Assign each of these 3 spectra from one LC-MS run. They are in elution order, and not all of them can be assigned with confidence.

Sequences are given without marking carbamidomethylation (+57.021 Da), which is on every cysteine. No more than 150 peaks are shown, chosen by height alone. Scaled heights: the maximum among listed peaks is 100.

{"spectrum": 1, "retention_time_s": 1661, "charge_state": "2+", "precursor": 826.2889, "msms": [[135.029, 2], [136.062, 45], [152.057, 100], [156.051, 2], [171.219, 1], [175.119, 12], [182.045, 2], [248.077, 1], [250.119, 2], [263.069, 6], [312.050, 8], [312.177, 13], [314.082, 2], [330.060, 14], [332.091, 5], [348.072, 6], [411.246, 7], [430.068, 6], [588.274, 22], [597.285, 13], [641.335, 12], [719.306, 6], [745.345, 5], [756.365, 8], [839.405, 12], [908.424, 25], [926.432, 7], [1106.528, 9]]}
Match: DM(+15.99)S(+79.97)PTST(+79.97)DTEVHR - 75%; alternatively DM(+15.99)S(+79.97)PTS(+79.97)TDTEVHR - 25%
The doubt is over which residue is modified.
Organism: Mus musculus
Peak identities for the first candidate:
175.12,y1
263.07,b2
312.18,y2
332.09,b3-98
411.25,y3
430.07,b3
641.34,y5
756.37,y6
839.41,y7-98
926.43,y8-98

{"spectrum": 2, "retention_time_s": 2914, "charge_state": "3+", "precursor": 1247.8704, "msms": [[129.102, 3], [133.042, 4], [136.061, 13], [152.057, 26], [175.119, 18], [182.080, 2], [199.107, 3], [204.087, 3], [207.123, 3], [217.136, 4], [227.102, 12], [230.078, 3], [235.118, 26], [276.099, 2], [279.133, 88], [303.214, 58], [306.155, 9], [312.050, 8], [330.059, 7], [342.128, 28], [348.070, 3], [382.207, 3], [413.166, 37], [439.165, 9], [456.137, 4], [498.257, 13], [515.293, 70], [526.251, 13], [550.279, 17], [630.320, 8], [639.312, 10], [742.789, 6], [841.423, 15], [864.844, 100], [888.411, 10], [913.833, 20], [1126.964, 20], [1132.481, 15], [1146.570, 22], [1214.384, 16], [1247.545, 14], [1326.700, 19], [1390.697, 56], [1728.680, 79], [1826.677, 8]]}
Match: MLPHAPGVQM(+15.99)QAIPEDAIPEES(+79.97)GDEDEEDPDKR - 90%
Monoisotopic mass: 3740.5859 Da
Organism: Mus musculus
Residues whose order the peaks leave open: M1-A5, P6-A12, P14-I18, P19-D24, E25-D26, P30-D31
Peak identities:
175.12,y1
199.11,int(PE-28)
207.12,int(PH-28)
217.14,a2
227.10,int(PE)
235.12,int(PH)
276.10,int(QM(+15.99))
303.21,y2
306.16,int(PHA)
342.13,int(PED)
382.21,int(PGVQ)
413.17,int(PEDA)
515.29,y4
526.25,int(PEDAI)
550.28,b5
630.32,y5
639.31,b12^2
864.84,y15-98^2
888.41,y7
913.83,y15^2
1132.48,y9
1326.70,b13-64
1390.70,b13
1728.68,y15-98
1826.68,y15

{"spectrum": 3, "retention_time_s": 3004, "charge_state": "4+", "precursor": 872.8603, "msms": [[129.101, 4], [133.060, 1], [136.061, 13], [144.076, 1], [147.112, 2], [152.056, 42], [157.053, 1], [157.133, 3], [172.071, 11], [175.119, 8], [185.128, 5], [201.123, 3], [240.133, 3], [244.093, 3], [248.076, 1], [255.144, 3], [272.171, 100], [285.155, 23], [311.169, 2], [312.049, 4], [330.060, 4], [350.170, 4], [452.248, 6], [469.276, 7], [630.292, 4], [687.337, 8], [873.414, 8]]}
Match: NGILAIEGTGSDVDDDM(+15.99)S(+79.97)GDEKQDNESNVDPR - 25%; alternatively NGILAIEGTGS(+79.97)DVDDDM(+15.99)SGDEKQDNESNVDPR - 20%; alternatively NGILAIEGT(+79.97)GSDVDDDM(+15.99)SGDEKQDNESNVDPR - 10%; alternatively something else - 45%
The doubt is over which residue is modified.
Peak identities for the first candidate:
144.08,a2
157.13,int(LA-28)
172.07,b2
175.12,y1
185.13,int(LA)
244.09,int(QD)
255.14,y2-17
272.17,y2
285.16,b3
452.25,b5-17
469.28,b5
687.34,y6

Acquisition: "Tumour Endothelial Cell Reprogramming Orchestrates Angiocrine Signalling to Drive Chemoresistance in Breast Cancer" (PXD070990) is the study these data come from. Sample organism: Mus musculus. Cells lysed in 8 M urea, reduced, alkylated, trypsin-bead digested, C18 desalted; phosphopeptides enriched with TiO2; label-free LC-MS/MS on Q Exactive, Mascot search, Pescal quantification. Digestion: trypsin. Measured on Q Exactive.